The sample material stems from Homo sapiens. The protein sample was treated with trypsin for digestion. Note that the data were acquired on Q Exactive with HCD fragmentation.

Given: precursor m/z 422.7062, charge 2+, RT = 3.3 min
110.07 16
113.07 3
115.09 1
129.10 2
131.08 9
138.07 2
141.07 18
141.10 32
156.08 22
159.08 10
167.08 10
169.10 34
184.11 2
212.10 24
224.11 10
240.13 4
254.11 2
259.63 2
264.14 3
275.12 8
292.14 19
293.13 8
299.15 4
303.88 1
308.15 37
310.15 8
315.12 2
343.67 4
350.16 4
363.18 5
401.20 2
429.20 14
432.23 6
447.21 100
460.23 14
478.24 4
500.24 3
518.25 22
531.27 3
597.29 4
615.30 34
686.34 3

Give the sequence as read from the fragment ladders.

Precursor neutral mass is 843.398 Da (m/z 422.7062, charge state 2+).

The y series is read from the C-terminus and starts from water plus a proton (19.018):
y1 156.08: +137.06 = H
y2 293.13: +137.05 = H
y3 350.16: +57.03 = G
y4 447.21: +97.05 = P
y5 518.25: +71.04 = A
y6 615.30: +97.05 = P
y7 686.34: +71.04 = A
Remaining mass between the last y ion and MH+: 158.07 = perhaps A + S, or G + T (order unknown)

These singly charged ions give only part of the sequence: {158.07}APAPGHH.

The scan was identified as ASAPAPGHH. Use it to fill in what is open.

158.07: AS, 158.069 by calculation
Whole peptide: calculated 843.399 Da, measured 843.398.

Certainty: 99%
Peak annotations: {"y4": 447.21, "y6^2": 308.15, "int(AP)": 169.10, "y6": 615.30, "int(AP-CO)": 141.10, "b3-H2O": 212.10, "y1": 156.08, "y5": 518.25, "int(PGH)": 292.14, "b2-H2O": 141.07, "imm(H)": 110.07, "int(PAPGH)": 460.23, "y4-H2O": 429.20, "y4^2": 224.11, "b2": 159.08, "a2": 131.08, "y2-H2O": 275.12, "y2": 293.13, "int(APGH)": 363.18, "int(APA)": 240.13, "y7^2": 343.67, "y3": 350.16, "y7": 686.34, "y1-H2O": 138.07, "y5^2": 259.63}